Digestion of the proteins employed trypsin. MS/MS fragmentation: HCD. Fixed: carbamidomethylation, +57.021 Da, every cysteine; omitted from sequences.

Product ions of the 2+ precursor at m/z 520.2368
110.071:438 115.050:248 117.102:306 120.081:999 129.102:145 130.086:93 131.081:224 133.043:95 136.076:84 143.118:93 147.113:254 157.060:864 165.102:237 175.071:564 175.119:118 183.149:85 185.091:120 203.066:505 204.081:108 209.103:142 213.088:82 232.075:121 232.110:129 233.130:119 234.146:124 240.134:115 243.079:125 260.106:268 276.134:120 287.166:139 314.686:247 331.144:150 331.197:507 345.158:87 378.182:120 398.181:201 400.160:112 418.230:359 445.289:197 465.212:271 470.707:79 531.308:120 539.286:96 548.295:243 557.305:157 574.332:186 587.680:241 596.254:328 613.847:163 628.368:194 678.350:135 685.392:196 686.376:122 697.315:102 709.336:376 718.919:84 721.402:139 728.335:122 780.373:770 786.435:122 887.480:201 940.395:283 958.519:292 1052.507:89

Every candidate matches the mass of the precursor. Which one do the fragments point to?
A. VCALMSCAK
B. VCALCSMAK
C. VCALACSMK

Answer: A (VCALMSCAK). Matched b and y ions: 10 for A, 8 for B and 8 for C.

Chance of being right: 90%
Explained peaks: 129.102 is y1-H2O; 130.086 is y1-NH3; 133.043 is imm. C(cam); 147.113 is y1; 232.110 is a2; 260.106 is b2; 331.144 is b3; 345.158 is internal-CAL; 378.182 is y3; 465.212 is y4; 470.707 is y8²⁺; 596.254 is y5; 709.336 is y6; 780.373 is y7; 940.395 is y8
Likely also present: SDPYHATTGPLSPSK/3 at m/z 519.92, with 203.066 is b2; 234.146 is y2; 331.197 is y3; 418.230 is y4; 628.368 is y6; 685.392 is y7; 786.435 is y8; 887.480 is y9; 958.519 is y10